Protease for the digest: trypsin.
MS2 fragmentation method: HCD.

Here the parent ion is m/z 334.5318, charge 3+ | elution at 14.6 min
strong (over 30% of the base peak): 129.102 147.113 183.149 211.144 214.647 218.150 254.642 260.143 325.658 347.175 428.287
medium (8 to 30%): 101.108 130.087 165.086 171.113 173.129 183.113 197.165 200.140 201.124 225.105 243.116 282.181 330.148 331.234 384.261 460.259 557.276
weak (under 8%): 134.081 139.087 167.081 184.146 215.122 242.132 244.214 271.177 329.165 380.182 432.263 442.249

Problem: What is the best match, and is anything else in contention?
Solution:
#1 KMSLNPIAK: 99%

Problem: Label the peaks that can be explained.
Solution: y1 147.113; y2 218.150; y3 331.234; y4 428.287; y4^2 214.647; b2 260.143; b3 347.175; b4 460.259; y1-H2O 129.102; y1-NH3 130.087; y2-H2O 200.140; y2-NH3 201.124; b2-H2O 242.132; b2-NH3 243.116; b3-H2O 329.165; b3-NH3 330.148; b3-H2O^2 165.086; b4-H2O 442.249; b5-NH3 557.276; a1 101.108; a4 432.263; internal-PI-CO 183.149; internal-PI 211.144; internal-PIA 282.181

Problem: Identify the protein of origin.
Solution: Rho GTPase-activating protein 36 (ARHGAP36, Q6ZRI8, Homo sapiens), residues 225 to 233.

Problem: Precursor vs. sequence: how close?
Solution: We calculate m/z 334.5319, so the error is -0.4 ppm.

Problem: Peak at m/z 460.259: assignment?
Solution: The peak at m/z 460.259 is the ion b4, which here means the first 4 residues (KMSL), charge 1+.